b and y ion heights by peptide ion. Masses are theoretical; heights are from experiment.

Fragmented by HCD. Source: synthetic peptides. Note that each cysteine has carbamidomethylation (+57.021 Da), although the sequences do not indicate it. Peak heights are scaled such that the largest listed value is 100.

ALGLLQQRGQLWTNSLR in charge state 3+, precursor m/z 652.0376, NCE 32
175.119	13	y1
185.128	21	b2
242.150	24	b3
288.203	2	y2
355.234	7	b4
375.235	2	y3
468.318	2	b5
489.278	5	y4
533.312	1	b10^2+
590.326	15	y5
615.839	7	y10^2+
679.868	16	y11^2+
743.897	43	y12^2+
776.405	13	y6
800.439	60	y13^2+
856.981	10	y14^2+
885.492	100	y15^2+
889.489	4	y7
890.497	3	b16^2+
942.034	3	y16^2+
1065.616	2	b10
1074.569	3	y9
1178.700	1	b11

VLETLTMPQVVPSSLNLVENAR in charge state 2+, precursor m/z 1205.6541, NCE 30
213.160	6	b2
342.202	4	b3
360.199	5	y3
443.250	7	b4
489.242	6	y4
556.334	2	b5
588.310	4	y5
788.422	5	b7
811.947	7	y15^2+
815.437	4	y7
928.521	2	y8
1015.553	3	y9
1102.585	1	y10
1112.602	1	b10
1199.638	84	y11
1298.706	28	y12
1397.775	8	y13
1525.833	3	y14
1622.886	100	y15
1753.927	7	y16
1854.974	5	y17

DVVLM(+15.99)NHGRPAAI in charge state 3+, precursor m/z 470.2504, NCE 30
132.102	22	y1
215.103	40	b2
361.209	6	y7^2+
371.229	9	y4
418.230	8	y8^2+
491.748	26	y9^2+
548.290	56	y10^2+
584.352	17	y6
597.824	100	y11^2+
647.358	10	y12^2+
721.410	14	y7
835.453	16	y8
982.489	5	y9

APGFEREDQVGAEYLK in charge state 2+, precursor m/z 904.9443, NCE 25
423.260	33	y3
693.818	100	b13^2+
775.350	33	b14^2+
820.899	33	y14^2+
902.400	33	b8
1386.628	33	b13

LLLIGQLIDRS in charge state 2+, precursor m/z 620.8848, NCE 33
227.175	100	b2
262.151	11	y2
340.259	40	b3
377.178	7	y3
451.259	2	y8^2+
453.344	2	b4
490.262	11	y4
507.801	2	y9^2+
603.346	11	y5
638.424	2	b6
731.405	8	y6
788.426	83	y7
901.510	43	y8
1014.594	33	y9
1127.678	3	y10

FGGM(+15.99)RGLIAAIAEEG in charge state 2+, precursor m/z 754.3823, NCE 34
205.082	25	y2
334.124	8	y3
368.184	7	b7^2+
405.162	7	y4
424.726	14	b8^2+
460.245	47	b9^2+
495.763	66	b10^2+
518.246	3	y5
552.305	12	b11^2+
565.255	3	b5
587.824	3	b12^2+
622.277	2	b6
735.361	14	b7
773.404	2	y8
848.445	19	b8
919.482	25	b9
990.519	100	b10
1103.603	31	b11
1174.640	14	b12
1303.667	8	y13

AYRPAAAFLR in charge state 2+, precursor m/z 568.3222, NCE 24
175.119	42	y1
235.108	9	b2
288.203	2	y2
373.221	3	y7^2+
391.209	67	b3
424.724	2	b8^2+
451.272	6	y8^2+
481.266	3	b9^2+
506.309	2	y4
532.804	3	y9^2+
648.383	2	y6
701.373	14	b7
745.436	100	y7
848.441	28	b8
961.525	43	b9

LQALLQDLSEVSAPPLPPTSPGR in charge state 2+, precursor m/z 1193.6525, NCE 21
329.193	6	y3
416.225	2	y4
426.271	2	b4
539.355	2	b5
614.326	1	y6
667.414	2	b6
711.378	54	y7
782.441	4	b7
895.525	5	b8
921.515	2	y9
982.557	2	b9
1018.568	100	y10
1089.605	11	y11
1111.599	6	b10
1176.637	18	y12
1210.668	18	b11
1275.706	6	y13
1297.700	6	b12
1368.737	29	b13
1404.748	4	y14
1491.780	5	y15
1604.864	1	y16
1675.927	8	b16
1719.891	1	y17
1847.950	1	y18

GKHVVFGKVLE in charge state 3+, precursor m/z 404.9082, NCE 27
148.060	47	y1
162.095	3	b3^2+
186.124	22	b2
211.629	10	b4^2+
261.145	3	y2
261.163	27	b5^2+
323.183	34	b3
334.698	9	b6^2+
346.703	12	y6^2+
360.213	3	y3
396.237	2	y7^2+
422.251	100	b4
427.256	21	b8^2+
476.790	21	b9^2+
488.308	8	y4
514.300	5	y9^2+
521.319	25	b5
533.332	13	b10^2+
545.329	98	y5
668.388	6	b6
692.398	80	y6
725.409	4	b7
791.466	6	y7
853.504	4	b8
952.573	2	b9

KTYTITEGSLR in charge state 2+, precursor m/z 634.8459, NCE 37
175.119	26	y1
230.150	10	b2
288.203	3	y2
375.235	3	y3
393.213	3	b3
432.257	38	y4
494.261	2	b4
561.299	16	y5
662.347	63	y6
775.431	45	y7
876.479	76	y8
1039.542	100	y9
1140.589	84	y10